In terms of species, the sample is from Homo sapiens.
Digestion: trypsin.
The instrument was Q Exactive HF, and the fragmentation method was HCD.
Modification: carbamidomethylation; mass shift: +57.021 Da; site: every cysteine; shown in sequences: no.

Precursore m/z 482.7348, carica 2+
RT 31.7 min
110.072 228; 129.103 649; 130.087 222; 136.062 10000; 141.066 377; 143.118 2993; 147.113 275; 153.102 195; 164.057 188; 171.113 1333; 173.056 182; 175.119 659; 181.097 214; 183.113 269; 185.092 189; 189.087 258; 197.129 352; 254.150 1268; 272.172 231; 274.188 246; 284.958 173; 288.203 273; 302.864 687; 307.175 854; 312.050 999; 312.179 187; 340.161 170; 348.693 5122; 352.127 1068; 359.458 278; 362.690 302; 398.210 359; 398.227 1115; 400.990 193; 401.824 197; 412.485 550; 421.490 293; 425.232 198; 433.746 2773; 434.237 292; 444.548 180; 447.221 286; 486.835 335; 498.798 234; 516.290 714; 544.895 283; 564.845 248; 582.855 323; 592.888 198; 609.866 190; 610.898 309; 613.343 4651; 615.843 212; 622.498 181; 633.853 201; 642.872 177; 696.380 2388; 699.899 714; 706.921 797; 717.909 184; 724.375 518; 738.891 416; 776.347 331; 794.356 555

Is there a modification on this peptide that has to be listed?
Yes, as follows: phosphorylation on T3.

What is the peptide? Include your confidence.
AVT(ph)PNQVR
Est. probability: 0.99

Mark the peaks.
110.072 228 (?); 129.103 649 (?); 130.087 222 (?); 136.062 10000 (?); 141.066 377 (?); 143.118 2993 (a2); 147.113 275 (?); 153.102 195 (b2-H2O); 164.057 188 (?); 171.113 1333 (b2); 173.056 182 (?); 175.119 659 (y1); 181.097 214 (?); 183.113 269 (?); 185.092 189 (?); 189.087 258 (?); 197.129 352 (?); 254.150 1268 (b3-H3PO4); 272.172 231 (?); 274.188 246 (y2); 284.958 173 (?); 288.203 273 (?); 302.864 687 (?); 307.175 854 (y5^2); 312.050 999 (?); 312.179 187 (?); 340.161 170 (internal-PNQ); 348.693 5122 (y6-H3PO4^2); 352.127 1068 (b3); 359.458 278 (?); 362.690 302 (?); 398.210 359 (?); 398.227 1115 (y7-H3PO4^2); 400.990 193 (?); 401.824 197 (?); 412.485 550 (?); 421.490 293 (?); 425.232 198 (?); 433.746 2773 (prec-H3PO4^2); 434.237 292 (?); 444.548 180 (?); 447.221 286 (?); 486.835 335 (?); 498.798 234 (?); 516.290 714 (y4); 544.895 283 (?); 564.845 248 (?); 582.855 323 (?); 592.888 198 (?); 609.866 190 (?); 610.898 309 (?); 613.343 4651 (y5); 615.843 212 (?); 622.498 181 (?); 633.853 201 (?); 642.872 177 (?); 696.380 2388 (y6-H3PO4); 699.899 714 (?); 706.921 797 (?); 717.909 184 (?); 724.375 518 (?); 738.891 416 (?); 776.347 331 (y6-H2O); 794.356 555 (y6)